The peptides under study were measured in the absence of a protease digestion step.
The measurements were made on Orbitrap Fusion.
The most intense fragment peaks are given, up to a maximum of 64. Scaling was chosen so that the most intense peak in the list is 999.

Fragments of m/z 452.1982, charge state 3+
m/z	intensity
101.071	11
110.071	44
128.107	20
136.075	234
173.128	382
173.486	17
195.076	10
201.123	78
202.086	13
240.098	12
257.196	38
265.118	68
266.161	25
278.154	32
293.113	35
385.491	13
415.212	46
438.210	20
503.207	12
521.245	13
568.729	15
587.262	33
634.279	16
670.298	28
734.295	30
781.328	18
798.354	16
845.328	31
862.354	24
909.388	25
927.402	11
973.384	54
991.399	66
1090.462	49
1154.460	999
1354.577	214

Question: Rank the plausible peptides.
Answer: SLYEQM(+15.99)GDHKM
Est. probability: 99%
Lower-ranked matches: nothing close

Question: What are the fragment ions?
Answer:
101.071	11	immonium Q
110.071	44	immonium H
128.107	20	none
136.075	234	immonium Y
173.128	382	a2
173.486	17	none
195.076	10	none
201.123	78	b2
202.086	13	none
240.098	12	none
257.196	38	none
265.118	68	internal YE-28
266.161	25	internal HK
278.154	32	y2
293.113	35	internal YE
385.491	13	y9(3+)
415.212	46	y3
438.210	20	internal GDHK
503.207	12	none
521.245	13	none
568.729	15	y9-18(2+)
587.262	33	y5
634.279	16	y10(2+)
670.298	28	y6-64
734.295	30	y6
781.328	18	none
798.354	16	y7-64
845.328	31	y7-17
862.354	24	y7
909.388	25	none
927.402	11	y8-64
973.384	54	y8-18
991.399	66	y8
1090.462	49	y9-64
1154.460	999	y9
1354.577	214	precursor